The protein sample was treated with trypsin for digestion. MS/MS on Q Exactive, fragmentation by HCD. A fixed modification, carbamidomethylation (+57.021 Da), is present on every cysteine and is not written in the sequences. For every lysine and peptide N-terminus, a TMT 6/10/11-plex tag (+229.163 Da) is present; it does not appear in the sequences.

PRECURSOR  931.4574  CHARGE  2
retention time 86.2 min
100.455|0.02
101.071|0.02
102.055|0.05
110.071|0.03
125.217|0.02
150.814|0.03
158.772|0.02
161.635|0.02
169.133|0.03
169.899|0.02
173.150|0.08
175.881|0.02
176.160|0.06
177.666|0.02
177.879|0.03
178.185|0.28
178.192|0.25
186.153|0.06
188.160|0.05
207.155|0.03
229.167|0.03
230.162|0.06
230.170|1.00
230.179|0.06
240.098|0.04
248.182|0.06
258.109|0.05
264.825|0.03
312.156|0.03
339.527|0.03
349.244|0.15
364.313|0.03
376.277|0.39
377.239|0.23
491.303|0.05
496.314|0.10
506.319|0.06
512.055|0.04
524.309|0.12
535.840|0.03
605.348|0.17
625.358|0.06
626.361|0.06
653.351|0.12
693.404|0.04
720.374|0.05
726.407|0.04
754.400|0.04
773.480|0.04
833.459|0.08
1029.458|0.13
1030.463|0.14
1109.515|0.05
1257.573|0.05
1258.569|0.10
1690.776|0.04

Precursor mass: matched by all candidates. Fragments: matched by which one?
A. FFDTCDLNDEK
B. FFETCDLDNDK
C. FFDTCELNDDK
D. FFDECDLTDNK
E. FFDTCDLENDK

The answer is FFETCDLDNDK, option B. A count of matched b and y ions gives 3 for A, 11 for B, 7 for C, 5 for D and 6 for E.

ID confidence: high, 99%
Fragment matches: immonium E (102.055); intact tag (230.170); a1 (349.244); y1 (376.277); b1 (377.239); y2 (491.303); a2 (496.314); b2 (524.309); y3 (605.348); a3 (625.358); b3 (653.351); y4 (720.374); a4 (726.407); b4 (754.400); y5 (833.459); b6 (1029.458); b6 isotope (1030.463); b8 (1257.573)